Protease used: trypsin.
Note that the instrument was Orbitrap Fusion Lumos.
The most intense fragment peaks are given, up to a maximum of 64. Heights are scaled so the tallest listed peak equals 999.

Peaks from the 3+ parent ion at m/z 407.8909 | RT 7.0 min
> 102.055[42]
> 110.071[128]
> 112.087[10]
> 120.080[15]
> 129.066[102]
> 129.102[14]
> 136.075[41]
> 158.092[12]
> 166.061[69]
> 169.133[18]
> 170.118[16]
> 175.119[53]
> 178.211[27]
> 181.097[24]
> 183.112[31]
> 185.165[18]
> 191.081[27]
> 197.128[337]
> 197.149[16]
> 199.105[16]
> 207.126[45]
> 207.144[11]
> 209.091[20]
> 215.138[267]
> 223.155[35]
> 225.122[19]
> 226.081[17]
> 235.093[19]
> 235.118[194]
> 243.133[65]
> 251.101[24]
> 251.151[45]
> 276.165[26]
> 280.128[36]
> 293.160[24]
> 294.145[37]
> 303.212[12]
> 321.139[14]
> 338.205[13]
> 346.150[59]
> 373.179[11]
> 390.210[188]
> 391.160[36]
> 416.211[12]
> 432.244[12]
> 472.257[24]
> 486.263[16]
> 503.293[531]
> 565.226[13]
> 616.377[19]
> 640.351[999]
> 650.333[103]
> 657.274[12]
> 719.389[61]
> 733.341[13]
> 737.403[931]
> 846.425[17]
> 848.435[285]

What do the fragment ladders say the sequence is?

The 3+ precursor at m/z 407.8909 corresponds to a neutral mass of 1220.651 Da.

y ladder, read from the C-terminal end, beginning with water plus a proton (19.018):
y1 175.119: +156.101 = R
y2 276.165: +101.046 = T
y3 390.210: +114.045 = N
y4 503.293: +113.083 = L/I
y5 640.351: +137.058 = H
y6 737.403: +97.052 = P
Going from the last y ion to the whole peptide (MH+): 484.26 = a stretch that the mass alone does not identify

So far the sequence reads {484.26}PHLNTR, with masses in place of the unread parts. Each L may be isoleucine.

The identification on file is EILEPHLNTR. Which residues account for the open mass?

The gap of 484.26 is EILE, calculated 484.253.
Peptide mass: 1220.651 Da (calculated).

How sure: 99%
Labelled peaks: 175.119 (y_1), 276.165 (y_2), 390.210 (y_3), 503.293 (y_4), 640.351 (y_5), 737.403 (y_6), 243.133 (b_2), 158.092 (y_1-NH3), 373.179 (y_3-NH3), 486.263 (y_4-NH3), 719.389 (y_6-H2O), 848.435 (y_7-H2O), 225.122 (b_2-H2O), 338.205 (b_3-H2O), 102.055 (a_1), 215.138 (a_2), 207.126 (int. PH-CO), 223.155 (int. HL-CO), 235.118 (int. PH), 251.151 (int. HL), 110.071 (Imm-H), 112.087 (Imm-R-NH3)